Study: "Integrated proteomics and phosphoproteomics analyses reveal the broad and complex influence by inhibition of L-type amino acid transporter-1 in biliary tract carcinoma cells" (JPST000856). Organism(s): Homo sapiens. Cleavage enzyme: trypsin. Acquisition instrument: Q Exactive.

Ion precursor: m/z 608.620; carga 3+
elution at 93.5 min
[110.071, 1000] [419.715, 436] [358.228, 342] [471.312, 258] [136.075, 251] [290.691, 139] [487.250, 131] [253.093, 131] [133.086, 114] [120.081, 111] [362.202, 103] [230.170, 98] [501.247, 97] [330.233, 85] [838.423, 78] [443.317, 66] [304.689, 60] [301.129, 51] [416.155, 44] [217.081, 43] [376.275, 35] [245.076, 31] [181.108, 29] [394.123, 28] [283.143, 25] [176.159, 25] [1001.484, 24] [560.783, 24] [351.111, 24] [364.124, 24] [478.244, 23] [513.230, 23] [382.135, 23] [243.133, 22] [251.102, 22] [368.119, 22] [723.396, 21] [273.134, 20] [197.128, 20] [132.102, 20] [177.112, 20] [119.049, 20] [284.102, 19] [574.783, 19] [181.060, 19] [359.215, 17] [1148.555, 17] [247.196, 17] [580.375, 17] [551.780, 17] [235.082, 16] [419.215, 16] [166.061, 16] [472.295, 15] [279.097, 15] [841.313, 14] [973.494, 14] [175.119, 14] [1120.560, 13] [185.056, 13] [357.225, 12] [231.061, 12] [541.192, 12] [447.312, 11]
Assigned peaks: y(1)+ 132.102, y(4)+ 513.230, b(1)+ 358.228, b(2)+ 471.312, b(3)++ 304.689, b(4)+ 723.396, b(4)++ 362.202, b(5)+ 838.423, b(5)++ 419.715, b(6)+ 1001.484, b(6)++ 501.247, b(7)+ 1148.555, b(7)++ 574.783, y(2)-H2O+ 243.133, a(1)+ 330.233, a(2)+ 443.317, a(3)+ 580.375, a(6)+ 973.494, a(7)+ 1120.560, int DE-CO 217.081, int DD 231.061, int DE 245.076, int DY-CO 251.102, int HD 253.093, int YH-CO 273.134, int DY 279.097, int YH 301.129, int HDE-H2O 364.124, int HDD 368.119, int HDE 382.135, int DDY 394.123, int YHD 416.155, int DDYF 541.192, Imm-H 110.071, Imm-F 120.081, Imm-Y 136.075, whole tag 230.170
Ranking: {"[TMT6plex]-QLHDDYFYHDEL": "99%"}
Modifications: a TMT 6/10/11-plex tag on the N-terminus; Explained intensity: 81%; Backbone bonds with an ion: 9 of 11; Organism: Homo sapiens; Precursor neutral mass: 1822.838 Da; Stretches of unproven order: H9-E11